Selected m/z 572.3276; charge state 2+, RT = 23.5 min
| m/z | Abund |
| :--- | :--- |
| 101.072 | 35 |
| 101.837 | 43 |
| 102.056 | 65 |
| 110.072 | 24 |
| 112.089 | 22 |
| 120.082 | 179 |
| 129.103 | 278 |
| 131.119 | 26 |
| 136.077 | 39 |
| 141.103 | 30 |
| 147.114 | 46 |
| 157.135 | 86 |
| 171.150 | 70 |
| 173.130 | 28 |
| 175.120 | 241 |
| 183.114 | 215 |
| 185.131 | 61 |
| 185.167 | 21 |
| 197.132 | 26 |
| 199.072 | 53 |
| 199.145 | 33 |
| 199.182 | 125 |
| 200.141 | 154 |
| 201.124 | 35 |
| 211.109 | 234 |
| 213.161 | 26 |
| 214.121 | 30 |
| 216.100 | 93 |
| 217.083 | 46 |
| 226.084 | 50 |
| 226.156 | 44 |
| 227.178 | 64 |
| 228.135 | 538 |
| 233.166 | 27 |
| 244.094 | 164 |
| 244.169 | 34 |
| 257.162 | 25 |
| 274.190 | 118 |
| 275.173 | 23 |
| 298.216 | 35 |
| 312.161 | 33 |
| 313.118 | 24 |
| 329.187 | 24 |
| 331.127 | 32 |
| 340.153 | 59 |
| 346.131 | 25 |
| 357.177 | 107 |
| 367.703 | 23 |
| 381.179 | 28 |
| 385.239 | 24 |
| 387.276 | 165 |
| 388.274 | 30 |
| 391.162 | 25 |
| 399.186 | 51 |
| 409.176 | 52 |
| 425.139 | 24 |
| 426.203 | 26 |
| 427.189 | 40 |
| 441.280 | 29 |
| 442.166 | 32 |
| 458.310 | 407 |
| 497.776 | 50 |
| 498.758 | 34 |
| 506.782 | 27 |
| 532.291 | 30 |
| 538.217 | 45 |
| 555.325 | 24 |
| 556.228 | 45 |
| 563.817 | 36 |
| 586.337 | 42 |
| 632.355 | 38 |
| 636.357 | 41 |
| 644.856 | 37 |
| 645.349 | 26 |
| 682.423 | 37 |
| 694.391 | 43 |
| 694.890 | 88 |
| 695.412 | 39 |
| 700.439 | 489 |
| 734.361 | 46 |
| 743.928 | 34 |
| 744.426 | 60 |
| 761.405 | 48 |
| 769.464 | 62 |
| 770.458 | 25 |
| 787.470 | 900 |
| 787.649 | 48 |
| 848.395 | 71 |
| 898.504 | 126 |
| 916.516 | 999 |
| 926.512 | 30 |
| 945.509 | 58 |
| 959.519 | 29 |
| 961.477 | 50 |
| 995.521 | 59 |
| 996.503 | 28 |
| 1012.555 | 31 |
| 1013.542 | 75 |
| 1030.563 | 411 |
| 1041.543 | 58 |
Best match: LNESELALVR
Confidence: 99%
Modifications: none | Formula: C49H86N14O17 | Monoisotopic mass: 1142.6295 Da | Mass error: +9.7 ppm | Share of listed intensity explained: 65% | Cleavages seen: 8 of 9 | Source protein: Methyl-accepting chemotaxis protein (DEACI_0123, A0A8S0XUJ7) | Observed mass: 1142.641 Da
Fragment matches: 102.056 imm E | 112.089 imm R-NH3 | 175.120 y1 | 185.167 int LV-CO | 199.072 int ES-H2O | 200.141 a2 | 211.109 b2-NH3 | 213.161 int LV | 216.100 int NE-CO | 217.083 int ES | 226.084 int NE-H2O | 228.135 b2 | 244.094 int NE | 257.162 y2-NH3 | 274.190 y2 | 313.118 int NES-H2O | 329.187 a3 | 331.127 int NES | 340.153 b3-NH3 | 357.177 b3 | 387.276 y3 | 426.203 b4-H2O | 427.189 b4-NH3 | 441.280 y4-NH3 | 458.310 y4 | 506.782 y9-H2O²⁺ | 556.228 b5-NH3 | 563.817 p-NH3²⁺ | 682.423 y6-H2O | 700.439 y6 | 769.464 y7-H2O | 787.470 y7 | 898.504 y8-H2O | 916.516 y8 | 1012.555 y9-H2O | 1030.563 y9
Another precursor seems to contribute: ALLNDSAWAGK (2+), giving 147.114 y1 | 185.131 b2 | 275.173 y3 | 298.216 b3 | 532.291 y5 | 848.395 y8 | 961.477 y9

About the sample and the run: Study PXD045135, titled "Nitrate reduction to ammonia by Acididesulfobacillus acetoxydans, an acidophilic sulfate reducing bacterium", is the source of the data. Source organism: Acididesulfobacillus acetoxydans. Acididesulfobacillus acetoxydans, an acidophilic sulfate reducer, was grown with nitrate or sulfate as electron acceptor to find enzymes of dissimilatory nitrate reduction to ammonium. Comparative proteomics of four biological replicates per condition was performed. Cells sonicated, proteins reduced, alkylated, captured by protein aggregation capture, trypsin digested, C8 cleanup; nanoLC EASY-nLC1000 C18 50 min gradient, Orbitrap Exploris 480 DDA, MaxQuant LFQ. Enzymatic digestion was performed using trypsin. The fragmentation method was HCD, and the measurements were made on Orbitrap Exploris 480.